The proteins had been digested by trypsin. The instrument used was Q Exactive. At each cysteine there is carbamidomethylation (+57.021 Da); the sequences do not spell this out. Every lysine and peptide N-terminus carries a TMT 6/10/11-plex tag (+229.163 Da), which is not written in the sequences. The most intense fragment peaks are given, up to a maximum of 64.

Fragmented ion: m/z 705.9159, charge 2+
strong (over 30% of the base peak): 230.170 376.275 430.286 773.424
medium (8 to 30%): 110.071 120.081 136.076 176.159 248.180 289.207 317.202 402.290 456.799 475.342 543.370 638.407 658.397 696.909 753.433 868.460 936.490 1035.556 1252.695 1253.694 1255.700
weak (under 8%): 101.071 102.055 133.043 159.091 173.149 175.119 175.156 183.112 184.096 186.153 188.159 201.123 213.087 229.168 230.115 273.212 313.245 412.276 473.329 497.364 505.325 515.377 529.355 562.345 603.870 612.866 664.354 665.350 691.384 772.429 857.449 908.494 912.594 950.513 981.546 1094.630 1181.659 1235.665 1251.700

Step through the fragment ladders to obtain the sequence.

In neutral form, the 2+ precursor at m/z 705.9159 has a mass of 1409.817 Da.

Series: y; read from: C-terminus; start: water plus a proton (19.018):
y1 376.275: +357.257 = K(+229.16)
y2 475.342: +99.067 = V
y3 638.407: +163.065 = Y
y4 753.433: +115.026 = D
y5 868.460: +115.027 = maybe D
y6 981.546: +113.086 = L/I
y7 1094.630: +113.084 = L/I
From the final y ion to the full peptide (MH+): 316.19 = S with the terminal +229.16

Start at 1.007 (a proton) and follow the b series from the N-terminus:
b1 317.202: +316.195 = S with the terminal +229.16
b2 430.286: +113.084 = L/I
b3 543.370: +113.084 = L/I
b4 658.397: +115.027 = maybe D
b5 773.424: +115.027 = D
b6 936.490: +163.066 = Y
b7 1035.556: +99.066 = V
Going from the last b ion to the whole peptide (MH+ minus water): 357.26 = K(+229.16)

Sequence with mass gaps: SLL{115.027}DYVK. L is written for L/I.

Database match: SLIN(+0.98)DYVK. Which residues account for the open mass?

N(+0.98) accounts for the 115.027 gap (calc. 115.027).
Whole peptide: calculated 1409.817 Da, measured 1409.817.

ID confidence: very strong
Peaks accounted for: y1+ 376.275, y2+ 475.342, y3+ 638.407, y4+ 753.433, y5+ 868.460, y6+ 981.546, y7+ 1094.630, b1+ 317.202, b2+ 430.286, b3+ 543.370, b4+ 658.397, b5+ 773.424, b6+ 936.490, b7+ 1035.556, b2-H2O+ 412.276, a1+ 289.207, a2+ 402.290, a3+ 515.377, a6+ 908.494, p-H2O++ 696.909, Imm-Y 136.076, intact tag 230.170